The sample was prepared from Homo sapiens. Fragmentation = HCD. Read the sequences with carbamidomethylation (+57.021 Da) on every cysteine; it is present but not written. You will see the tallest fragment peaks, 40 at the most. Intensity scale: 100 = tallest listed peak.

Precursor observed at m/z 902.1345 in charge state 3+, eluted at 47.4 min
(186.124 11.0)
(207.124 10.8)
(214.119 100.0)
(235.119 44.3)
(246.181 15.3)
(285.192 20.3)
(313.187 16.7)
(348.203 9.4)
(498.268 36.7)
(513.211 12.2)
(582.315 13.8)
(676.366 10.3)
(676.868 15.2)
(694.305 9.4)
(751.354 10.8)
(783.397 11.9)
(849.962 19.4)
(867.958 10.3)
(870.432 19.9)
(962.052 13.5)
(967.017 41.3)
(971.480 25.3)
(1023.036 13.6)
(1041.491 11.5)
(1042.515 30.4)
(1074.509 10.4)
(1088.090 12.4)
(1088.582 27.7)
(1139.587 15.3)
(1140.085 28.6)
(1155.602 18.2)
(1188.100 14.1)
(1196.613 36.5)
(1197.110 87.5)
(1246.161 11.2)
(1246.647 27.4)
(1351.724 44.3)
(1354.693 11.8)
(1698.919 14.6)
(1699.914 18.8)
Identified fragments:
* 246.181 = y2 +VK
* 498.268 = y4 +HD
* 783.397 = y7 +GLD
* 870.432 = y8 +S
* 971.480 = y9 +T
* 1042.515 = y10 +A
* 1155.602 = y11 +L
* 1351.724 = y13 +PV
* 676.366 = y13^2
* 1698.919 = y16 +PHL
* 849.962 = y16^2
* 967.017 = y18^2 +PH
* 1088.090 = y20^2 +LE
* 1023.036 = y19-17^2
* 513.211 = b5-17
* 313.187 = VVN internal
* 348.203 = PHL internal
* 582.315 = PHPHL internal
* 676.868 = y13^2 M+1
* 1699.914 = y16 M+1
Rank 1: GVVNCLEPHPHLPVLATSGLDHDVK
Confidence in the match: 0.90
Mass error: +0.5 ppm
Intensity explained: 44%
Backbone bonds with an ion: 11 of 24
Protein: DDB1- and CUL4-associated factor 8 (DCAF8, Q5TAQ9)
Protein's organism: Homo sapiens
Observed mass: 2703.382 Da
Order taken from the database: G1-C5, L6-E7, P8-H9, P10-L12, P13-V14, G19-D21, H22-D23, V24-K25